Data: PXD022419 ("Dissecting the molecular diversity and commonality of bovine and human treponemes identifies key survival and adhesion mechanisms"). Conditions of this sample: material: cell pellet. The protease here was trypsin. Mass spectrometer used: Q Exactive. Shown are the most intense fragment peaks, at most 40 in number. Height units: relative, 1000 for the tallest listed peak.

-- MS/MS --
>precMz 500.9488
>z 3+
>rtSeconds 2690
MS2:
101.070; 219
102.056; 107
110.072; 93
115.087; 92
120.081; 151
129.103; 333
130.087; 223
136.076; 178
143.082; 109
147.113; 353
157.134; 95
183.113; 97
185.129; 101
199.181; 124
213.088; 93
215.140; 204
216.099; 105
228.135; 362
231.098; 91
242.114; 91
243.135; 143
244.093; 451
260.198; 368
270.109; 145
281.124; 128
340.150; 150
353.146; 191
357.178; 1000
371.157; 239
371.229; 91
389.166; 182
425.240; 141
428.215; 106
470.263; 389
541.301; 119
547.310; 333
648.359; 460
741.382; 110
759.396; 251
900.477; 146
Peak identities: 101.070 imm. Q; 102.056 imm. E; 115.087 AA-CO internal; 129.103 y1-H2O; 130.087 y1-NH3; 143.082 AA internal; 147.113 y1; 157.134 IA-CO internal; 185.129 IA internal; 213.088 TE-H2O internal; 215.140 EL-CO internal; 216.099 NE-CO internal; 228.135 b2; 231.098 TE internal; 243.135 EL internal; 244.093 NE internal; 260.198 y2; 340.150 b3-NH3; 357.178 b3; 371.229 y3-H2O; 389.166 TGTE internal; 425.240 y12+++; 470.263 b4; 547.310 y5; 648.359 y6; 759.396 y7-NH3; 900.477 y9-H2O
Likeliest peptide: INELIAAQTGTEIK - very high
Modified residues: none
Mass error: +3.4 ppm
Explained intensity: 79%
Cleavages seen: 7 of 13
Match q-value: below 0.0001
Residues whose order the peaks leave open: I1-N2, I5-Q8, G10-E12